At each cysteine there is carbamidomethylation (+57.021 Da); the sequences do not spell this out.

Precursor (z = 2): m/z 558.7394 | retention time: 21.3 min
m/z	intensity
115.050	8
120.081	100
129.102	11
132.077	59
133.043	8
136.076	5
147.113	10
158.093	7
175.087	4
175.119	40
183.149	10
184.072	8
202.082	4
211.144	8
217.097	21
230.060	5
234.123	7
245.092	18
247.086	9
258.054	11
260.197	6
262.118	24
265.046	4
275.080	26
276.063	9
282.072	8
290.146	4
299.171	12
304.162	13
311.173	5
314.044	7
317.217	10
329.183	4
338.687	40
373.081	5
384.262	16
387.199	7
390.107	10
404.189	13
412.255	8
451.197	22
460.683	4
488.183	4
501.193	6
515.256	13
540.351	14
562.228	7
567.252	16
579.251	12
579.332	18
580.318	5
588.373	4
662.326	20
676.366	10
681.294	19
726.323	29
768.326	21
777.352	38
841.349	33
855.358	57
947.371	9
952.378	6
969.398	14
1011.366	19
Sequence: FNSSNYNDR (99%)
Modified residues: none
Explained intensity: 36%
Bonds covered: 8 of 8
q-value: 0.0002
Protein: Uncharacterized protein (AXG93_4573s1000, A0A176WL42)
Position in protein: 173-181
Protein's organism: Marchantia polymorpha
Measured neutral mass: 1115.464 Da
Order not fixed by the main ion series: none
Peak assignments: 120.081 -> Imm-F, 855.358 -> y7, 175.119 -> y1, 262.118 -> b2, 768.326 -> y6, 681.294 -> y5, 245.092 -> b2-NH3, 567.252 -> y4, 969.398 -> y8, 404.189 -> y3, 234.123 -> a2, 158.093 -> y1-NH3, 952.378 -> y8-NH3, 136.076 -> Imm-Y, 290.146 -> y2
Further peaks fit a co-eluting peptide: NCDFQM(ox)ER/2 at m/z 558.22, with 275.080 -> b2, 304.162 -> y2, 390.107 -> b3, 451.197 -> y3, 579.251 -> y4, 726.323 -> y5, 841.349 -> y6

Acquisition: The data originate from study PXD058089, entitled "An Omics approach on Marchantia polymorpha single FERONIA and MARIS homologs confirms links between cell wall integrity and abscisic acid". The sample is from Marchantia polymorpha. Experimental condition: run type: fraction series; material: thallus with rhizoids; pooled conditions: Tak-1, Tak-2, Mpfer-1, Mpmri-1; extract: strong cation exchange fractionation; fraction: SCX fraction 6. Cleavage enzyme: trypsin. The instrument in this experiment was Q Exactive Plus; ions were fragmented by HCD.